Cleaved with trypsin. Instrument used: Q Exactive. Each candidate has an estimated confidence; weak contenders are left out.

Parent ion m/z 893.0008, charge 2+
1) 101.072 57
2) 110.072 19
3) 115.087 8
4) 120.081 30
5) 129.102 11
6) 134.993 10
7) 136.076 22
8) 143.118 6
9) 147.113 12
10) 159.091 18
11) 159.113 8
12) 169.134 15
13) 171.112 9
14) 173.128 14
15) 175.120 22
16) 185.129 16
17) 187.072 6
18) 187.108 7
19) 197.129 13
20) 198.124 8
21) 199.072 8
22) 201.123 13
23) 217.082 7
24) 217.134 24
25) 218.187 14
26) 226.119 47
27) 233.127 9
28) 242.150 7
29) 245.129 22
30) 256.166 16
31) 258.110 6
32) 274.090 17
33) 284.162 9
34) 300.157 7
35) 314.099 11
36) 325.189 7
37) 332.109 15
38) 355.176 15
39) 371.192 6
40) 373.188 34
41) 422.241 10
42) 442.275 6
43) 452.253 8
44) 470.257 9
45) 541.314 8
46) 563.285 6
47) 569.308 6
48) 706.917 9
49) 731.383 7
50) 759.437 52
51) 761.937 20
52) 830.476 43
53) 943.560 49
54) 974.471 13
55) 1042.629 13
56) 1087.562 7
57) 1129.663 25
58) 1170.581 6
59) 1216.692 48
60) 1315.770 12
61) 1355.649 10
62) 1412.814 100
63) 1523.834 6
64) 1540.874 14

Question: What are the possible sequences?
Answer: FPQPVSSVLAPTSVVTR
Confidence in the match: near certain, 99%

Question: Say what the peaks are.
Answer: y_1 +R (175.120), y_7 (759.437), y_8 +A (830.476), y_9 +L (943.560), y_10 +V (1042.629), y_11 +S (1129.663), y_12 +S (1216.692), y_13 +V (1315.770), y_14 +P (1412.814), y_14^2+ (706.917), y_15 +Q (1540.874), b_2 +FP (245.129), b_3 +Q (373.188), b_5 +PV (569.308), y_15-NH3 (1523.834), y_15-H2O^2+ (761.937), b_3-H2O (355.176), a_2 (217.134), a_5 (541.314), int. VS-CO (159.113), int. PV-CO (169.134), int. VT-CO (173.128), int. LA (185.129), int. VS (187.108), int. PV (197.129), int. PQ-CO (198.124), int. VT (201.123), int. PQ (226.119), int. PVS (284.162), int. QPV (325.189), int. PVSS (371.192), int. PQPV (422.241), imm. Q (101.072), imm. F (120.081)

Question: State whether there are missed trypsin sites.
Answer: Zero missed sites.